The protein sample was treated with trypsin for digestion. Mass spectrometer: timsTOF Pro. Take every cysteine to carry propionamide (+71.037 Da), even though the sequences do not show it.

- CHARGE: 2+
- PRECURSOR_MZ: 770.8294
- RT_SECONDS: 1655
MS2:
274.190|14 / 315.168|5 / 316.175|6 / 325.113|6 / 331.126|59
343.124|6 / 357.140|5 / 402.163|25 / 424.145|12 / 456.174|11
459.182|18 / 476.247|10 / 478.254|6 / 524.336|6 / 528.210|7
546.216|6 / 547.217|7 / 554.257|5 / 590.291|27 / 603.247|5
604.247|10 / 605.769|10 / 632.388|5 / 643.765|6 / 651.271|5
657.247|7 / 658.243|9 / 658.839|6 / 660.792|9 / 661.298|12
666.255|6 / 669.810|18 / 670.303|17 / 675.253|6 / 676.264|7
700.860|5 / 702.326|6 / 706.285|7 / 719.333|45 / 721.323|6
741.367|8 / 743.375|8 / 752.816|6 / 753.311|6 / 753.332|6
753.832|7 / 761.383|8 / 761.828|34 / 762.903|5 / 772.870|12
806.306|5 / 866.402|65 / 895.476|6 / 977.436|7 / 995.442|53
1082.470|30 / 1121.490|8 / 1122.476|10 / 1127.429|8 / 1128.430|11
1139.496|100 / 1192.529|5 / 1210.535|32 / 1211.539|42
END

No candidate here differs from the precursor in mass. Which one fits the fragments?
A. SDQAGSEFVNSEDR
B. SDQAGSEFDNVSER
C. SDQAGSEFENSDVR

Option: C; peptide: SDQAGSEFENSDVR.

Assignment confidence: high
What each peak is: 1139.496 -> y10; 866.402 -> y7; 331.126 -> b3; 995.442 -> y8; 719.333 -> y6; 1211.539 -> y11 13C; 761.828 -> p-H2O++; 1210.535 -> y11; 1082.470 -> y9; 590.291 -> y5; 402.163 -> b4; 669.810 -> y12++; 459.182 -> b5; 274.190 -> y2; 661.298 -> y12-H2O++ 13C; 1122.476 -> y10-NH3; 476.247 -> y4; 605.769 -> y11++; 660.792 -> y12-H2O++; 1121.490 -> y10-H2O; 528.210 -> b6-H2O; 657.247 -> b7-H2O; 977.436 -> y8-H2O; 546.216 -> b6; 675.253 -> b7; 1192.529 -> y11-H2O